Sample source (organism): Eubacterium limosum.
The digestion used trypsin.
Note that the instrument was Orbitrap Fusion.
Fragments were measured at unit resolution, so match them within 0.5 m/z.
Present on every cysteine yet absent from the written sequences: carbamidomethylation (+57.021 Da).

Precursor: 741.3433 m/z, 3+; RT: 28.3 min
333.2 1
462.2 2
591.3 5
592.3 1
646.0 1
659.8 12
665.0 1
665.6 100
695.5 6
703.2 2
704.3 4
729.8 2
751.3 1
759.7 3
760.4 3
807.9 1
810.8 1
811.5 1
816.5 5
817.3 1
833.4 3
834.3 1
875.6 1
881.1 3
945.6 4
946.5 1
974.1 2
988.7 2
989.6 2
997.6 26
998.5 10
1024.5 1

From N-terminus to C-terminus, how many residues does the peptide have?
Residue count: 19.

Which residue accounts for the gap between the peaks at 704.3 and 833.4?
Gap of 129.1 observed, consistent with residue mass 129.0 for glutamate (E).

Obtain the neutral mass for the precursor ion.
2221.008 Da, calculated as (m/z − 1.00728) × 3.

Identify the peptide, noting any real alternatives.
DIPFESEEKENAELEEGTR 99%

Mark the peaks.
- y4, 462.2
- y5, 591.3
- y5 isotope, 592.3
- b11^2, 659.8
- y17^3, 665.6
- b12^2, 695.5
- y6, 704.3
- b13^2, 759.7
- y7, 833.4
- y7 isotope, 834.3
- b15^2, 881.1
- b16^2, 945.6
- y17^2, 997.6

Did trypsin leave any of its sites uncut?
1 in total, after K9.

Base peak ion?
At m/z 665.6: y17^3, corresponding to the last 17 residues (PFESEEKENAELEEGTR), charge 3+.

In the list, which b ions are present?
b11, b12, b13, b15 and b16.